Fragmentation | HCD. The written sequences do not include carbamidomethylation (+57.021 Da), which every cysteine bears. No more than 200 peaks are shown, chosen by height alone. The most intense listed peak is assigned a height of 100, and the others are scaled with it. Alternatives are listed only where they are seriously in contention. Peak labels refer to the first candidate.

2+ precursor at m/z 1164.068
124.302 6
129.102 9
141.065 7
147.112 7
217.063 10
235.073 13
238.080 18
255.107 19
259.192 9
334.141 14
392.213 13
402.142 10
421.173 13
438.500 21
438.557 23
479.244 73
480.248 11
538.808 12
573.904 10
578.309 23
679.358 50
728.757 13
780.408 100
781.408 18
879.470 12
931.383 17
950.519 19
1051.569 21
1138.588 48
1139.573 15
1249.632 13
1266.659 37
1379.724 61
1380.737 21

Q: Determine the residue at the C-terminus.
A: Lysine (K)

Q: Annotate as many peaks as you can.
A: 129.102 is y1-H2O; 147.112 is y1; 217.063 is int SM[Oxidation]-H2O; 235.073 is int SM[Oxidation]; 255.107 is b3-H2O; 334.141 is int SM[Oxidation]V; 392.213 is y4; 402.142 is b4-H2O; 421.173 is int SM[Oxidation]VS; 479.244 is y5; 480.248 is y5 iso1; 578.309 is y6; 679.358 is y7; 780.408 is y8; 781.408 is y8 iso1; 879.470 is y9; 931.383 is b9-NH3; 950.519 is y10; 1051.569 is y11; 1138.588 is y12; 1249.632 is y13-NH3; 1266.659 is y13; 1379.724 is y14; 1380.737 is y14 iso1

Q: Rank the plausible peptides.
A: {"ANSM[Oxidation]VSENVIQSTAVTTVSSGTK": 0.99}

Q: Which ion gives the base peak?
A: m/z 780.408 is identified as y8, representing the last 8 residues (TTVSSGTK), charge 1+.